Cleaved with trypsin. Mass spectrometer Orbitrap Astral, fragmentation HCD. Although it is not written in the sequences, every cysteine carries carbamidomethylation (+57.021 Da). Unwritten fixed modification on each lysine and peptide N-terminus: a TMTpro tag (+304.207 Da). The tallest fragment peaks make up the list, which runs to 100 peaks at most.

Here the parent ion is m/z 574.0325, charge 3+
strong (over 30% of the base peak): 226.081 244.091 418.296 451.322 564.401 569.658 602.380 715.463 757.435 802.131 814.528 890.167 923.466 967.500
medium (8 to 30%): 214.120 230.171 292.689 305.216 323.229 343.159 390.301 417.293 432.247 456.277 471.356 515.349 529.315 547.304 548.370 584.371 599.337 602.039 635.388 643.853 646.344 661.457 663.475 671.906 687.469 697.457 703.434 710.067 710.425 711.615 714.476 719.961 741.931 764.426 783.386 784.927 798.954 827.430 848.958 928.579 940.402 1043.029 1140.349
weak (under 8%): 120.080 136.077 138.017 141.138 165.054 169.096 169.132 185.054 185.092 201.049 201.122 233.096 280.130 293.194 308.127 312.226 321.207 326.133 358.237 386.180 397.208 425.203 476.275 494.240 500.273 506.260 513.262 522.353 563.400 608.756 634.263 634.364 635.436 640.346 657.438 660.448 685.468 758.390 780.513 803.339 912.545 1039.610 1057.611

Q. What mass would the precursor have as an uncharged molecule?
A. M = (m/z − 1.00728) × 3 = 1719.076 Da.

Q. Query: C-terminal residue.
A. Residue: lysine (K).

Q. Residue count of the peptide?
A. 10 amino acid residues.

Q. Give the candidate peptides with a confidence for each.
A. LPSIVNEVLK (confident)

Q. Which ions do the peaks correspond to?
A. y1 at 451.322; y2 at 564.401; y3 at 663.475; b1 at 418.296; b2 at 515.349; b3 at 602.380; b4 at 715.463; b5 at 814.528; b6 at 928.579; b7 at 1057.611; b3-H2O at 584.371; b4-H2O at 697.457; b7-H2O at 1039.610; a1 at 390.301; a4 at 687.469; internal-VNE at 343.159

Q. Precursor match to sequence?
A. The calculated value is m/z 574.0337, and the resulting error is -2.0 ppm.

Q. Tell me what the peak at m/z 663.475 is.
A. The annotation at m/z 663.475 is y3, which stands for the last 3 residues (VLK), charge 1+.